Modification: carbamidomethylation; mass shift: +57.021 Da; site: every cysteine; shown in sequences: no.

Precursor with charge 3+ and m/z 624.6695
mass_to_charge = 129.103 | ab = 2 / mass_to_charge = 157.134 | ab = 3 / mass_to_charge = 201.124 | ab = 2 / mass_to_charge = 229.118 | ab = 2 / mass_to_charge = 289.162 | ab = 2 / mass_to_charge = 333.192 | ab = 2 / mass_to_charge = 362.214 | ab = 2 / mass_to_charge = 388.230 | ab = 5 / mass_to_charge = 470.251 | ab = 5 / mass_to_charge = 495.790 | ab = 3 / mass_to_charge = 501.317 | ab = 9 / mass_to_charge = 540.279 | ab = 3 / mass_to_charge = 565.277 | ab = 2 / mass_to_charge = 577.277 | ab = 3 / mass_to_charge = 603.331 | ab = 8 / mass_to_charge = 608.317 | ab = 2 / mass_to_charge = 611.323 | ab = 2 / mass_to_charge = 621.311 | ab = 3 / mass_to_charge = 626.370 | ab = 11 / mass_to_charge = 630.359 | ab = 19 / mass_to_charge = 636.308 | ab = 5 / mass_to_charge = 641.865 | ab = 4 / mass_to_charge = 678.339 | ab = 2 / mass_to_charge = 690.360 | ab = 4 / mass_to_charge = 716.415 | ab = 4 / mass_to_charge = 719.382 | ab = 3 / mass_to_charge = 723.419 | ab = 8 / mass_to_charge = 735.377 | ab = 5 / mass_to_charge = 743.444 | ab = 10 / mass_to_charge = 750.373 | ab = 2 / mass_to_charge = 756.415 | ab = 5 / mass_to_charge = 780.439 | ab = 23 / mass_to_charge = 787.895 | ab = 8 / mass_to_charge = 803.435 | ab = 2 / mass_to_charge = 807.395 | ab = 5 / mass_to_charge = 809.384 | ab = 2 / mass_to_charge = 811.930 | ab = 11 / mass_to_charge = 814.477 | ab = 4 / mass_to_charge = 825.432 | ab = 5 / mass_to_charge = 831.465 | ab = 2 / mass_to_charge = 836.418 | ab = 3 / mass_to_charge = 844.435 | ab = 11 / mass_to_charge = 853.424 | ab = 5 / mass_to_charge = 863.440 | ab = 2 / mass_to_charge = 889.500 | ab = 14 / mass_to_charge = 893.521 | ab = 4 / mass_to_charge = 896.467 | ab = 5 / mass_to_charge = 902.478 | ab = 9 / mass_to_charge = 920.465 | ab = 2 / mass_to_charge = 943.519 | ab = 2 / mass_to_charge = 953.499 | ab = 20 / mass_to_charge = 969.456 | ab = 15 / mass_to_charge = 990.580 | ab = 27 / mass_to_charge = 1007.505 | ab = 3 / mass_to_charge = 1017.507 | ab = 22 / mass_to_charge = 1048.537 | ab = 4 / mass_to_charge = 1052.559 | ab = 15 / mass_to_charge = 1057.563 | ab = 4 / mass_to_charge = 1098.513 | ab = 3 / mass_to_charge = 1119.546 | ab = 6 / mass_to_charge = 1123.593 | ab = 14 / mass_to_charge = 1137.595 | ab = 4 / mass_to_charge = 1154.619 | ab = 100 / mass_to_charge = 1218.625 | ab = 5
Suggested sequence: AILAENHAVGAGQAVHWK 0.99
Formula: C84H130N26O23; Monoisotopic mass: 1870.9802 Da; Mass error: +3.4 ppm; Cleavages seen: 10 of 17; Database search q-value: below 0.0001; Precursor neutral mass: 1870.987 Da; Residues the ladder does not order: A1-I2, A4-H7, G12-V15
Peak annotations: 333.19 y2, 470.25 y3, 825.43 y7, 896.47 y8, 953.50 y9, 1052.56 y10, 1123.59 y11, 787.90 y15++, 844.44 y16++, 863.44 b17++, 129.10 y1-H2O, 902.48 b9-NH3, 608.32 b13-NH3++, 157.13 a2

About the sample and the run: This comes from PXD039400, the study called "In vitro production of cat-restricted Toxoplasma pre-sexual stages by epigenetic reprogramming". The study's record names Homo sapiens and Toxoplasma gondii RH. Experimental condition: strain: RH AP2XII-1 mAID / AP2XI-2 mAID; material: infected human foreskin fibroblast cells; genotype: AP2XII-1 and AP2XI-2 conditional double knockdown (auxin-inducible degron); treatment: indole-3-acetic acid (AP2 depletion); time: 48 h; medium: DMEM with 10% fetal bovine serum. The peptides come from proteins digested with trypsin. Instrument | Q Exactive HF.